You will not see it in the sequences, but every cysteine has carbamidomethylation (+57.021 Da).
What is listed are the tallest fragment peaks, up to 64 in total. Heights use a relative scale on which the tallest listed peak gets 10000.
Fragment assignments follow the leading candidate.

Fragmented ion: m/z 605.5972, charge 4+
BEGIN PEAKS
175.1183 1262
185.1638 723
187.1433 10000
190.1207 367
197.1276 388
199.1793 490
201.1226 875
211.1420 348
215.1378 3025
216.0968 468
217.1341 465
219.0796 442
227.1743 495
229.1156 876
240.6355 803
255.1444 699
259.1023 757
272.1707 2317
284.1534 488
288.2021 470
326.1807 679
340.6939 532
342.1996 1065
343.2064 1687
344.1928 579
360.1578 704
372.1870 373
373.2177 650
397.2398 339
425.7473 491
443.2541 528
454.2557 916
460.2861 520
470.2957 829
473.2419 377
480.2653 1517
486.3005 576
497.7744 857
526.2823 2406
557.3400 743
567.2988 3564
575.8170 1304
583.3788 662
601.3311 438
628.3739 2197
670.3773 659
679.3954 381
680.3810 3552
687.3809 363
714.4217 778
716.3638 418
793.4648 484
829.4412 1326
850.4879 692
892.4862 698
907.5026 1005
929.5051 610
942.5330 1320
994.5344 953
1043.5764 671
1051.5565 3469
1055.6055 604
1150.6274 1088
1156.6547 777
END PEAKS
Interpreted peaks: 187.1433: a(2); 567.2988: y(5); 680.3810: y(6); 1051.5565: y(11); 215.1378: b(2); 526.2823: y(11)^2; 272.1707: y(2); 343.2064: y(3); 480.2653: y(4); 575.8170: y(12)^2; 175.1183: y(1); 1150.6274: y(12); 342.1996: int(LID); 907.5026: y(9); 994.5344: y(10); 454.2557: y(9)^2; 229.1156: int(ID); 201.1226: int(LS); 497.7744: y(10)^2; 470.2957: int(LKLD); 240.6355: y(4)^2; 1156.6547: b(10); 259.1023: int(GSGG); 360.1578: int(IDM); 255.1444: y(2)-NH3; 850.4879: y(8); 326.1807: y(3)-NH3; 1043.5764: b(9); 340.6939: y(6)^2; 443.2541: b(4); 227.1743: int(LI); 425.7473: y(8)^2; 199.1793: int(LI-CO); 284.1534: y(5)^2; 793.4648: y(7); 601.3311: p-NH3^4; 197.1276: b(2)-H2O; 473.2419: int(LIDM); 687.3809: b(6); 397.2398: y(7)^2
Sequence: TLIDMLKLDLIVGSGGILSHAPR 0.99
Formula: C108H187N29O31S
Calculated monoisotopic mass: 2418.3669 Da
Precursor error: -3.0 ppm
Measured neutral mass: 2418.360 Da
Order not shown by the fragments: T1-L2, I3-D4, M5-L6, K7-D9

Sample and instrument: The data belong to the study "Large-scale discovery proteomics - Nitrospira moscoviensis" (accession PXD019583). Species of origin: Nitrospira moscoviensis. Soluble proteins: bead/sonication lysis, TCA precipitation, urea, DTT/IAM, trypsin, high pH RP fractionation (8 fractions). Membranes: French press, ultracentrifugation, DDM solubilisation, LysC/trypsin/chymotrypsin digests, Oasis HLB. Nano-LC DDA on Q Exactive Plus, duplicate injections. Sample details: run type: fraction series; strain: M-1; genome: NZ_CP011801.1; material: cells; medium: NOB mineral salts medium with nitrite; setting: membrane bioreactor, steady state; extract: soluble protein fraction, high pH reversed-phase fractionated; fraction: high pH fraction 8. Protease for the digest: trypsin.